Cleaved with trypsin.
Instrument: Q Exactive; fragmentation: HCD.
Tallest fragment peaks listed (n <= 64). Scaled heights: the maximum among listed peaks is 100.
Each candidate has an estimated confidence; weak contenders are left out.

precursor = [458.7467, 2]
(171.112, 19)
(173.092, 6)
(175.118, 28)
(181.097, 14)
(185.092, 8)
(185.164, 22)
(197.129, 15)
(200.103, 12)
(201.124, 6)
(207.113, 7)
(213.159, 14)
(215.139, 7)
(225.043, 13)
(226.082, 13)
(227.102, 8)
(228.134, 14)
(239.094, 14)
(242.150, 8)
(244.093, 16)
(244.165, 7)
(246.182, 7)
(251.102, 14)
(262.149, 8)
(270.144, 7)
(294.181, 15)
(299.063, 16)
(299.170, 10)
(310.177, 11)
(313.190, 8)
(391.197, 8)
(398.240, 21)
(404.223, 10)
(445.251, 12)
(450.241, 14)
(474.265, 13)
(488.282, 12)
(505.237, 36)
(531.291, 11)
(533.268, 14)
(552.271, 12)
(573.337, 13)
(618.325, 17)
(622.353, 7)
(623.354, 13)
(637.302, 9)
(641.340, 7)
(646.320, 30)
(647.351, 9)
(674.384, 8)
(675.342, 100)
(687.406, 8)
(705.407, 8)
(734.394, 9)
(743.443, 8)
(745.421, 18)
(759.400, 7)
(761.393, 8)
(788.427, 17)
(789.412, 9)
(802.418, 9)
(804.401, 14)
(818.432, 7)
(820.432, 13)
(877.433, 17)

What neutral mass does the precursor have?
Computed: 915.479 Da. Method: (m/z − 1.00728) × 2.

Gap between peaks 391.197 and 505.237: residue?
Delta = 114.040; match: asparagine (N) (residue mass 114.043).

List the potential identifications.
1) GALGINESR | 0.99

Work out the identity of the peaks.
175.118 y1 +R, 262.149 y2 +S, 391.197 y3 +E, 505.237 y4 +N, 618.325 y5 +I, 675.342 y6 +G, 788.427 y7 +L, 242.150 b3 +GAL, 299.170 b4 +G, 450.241 precursor-17^2+, 398.240 int. LGIN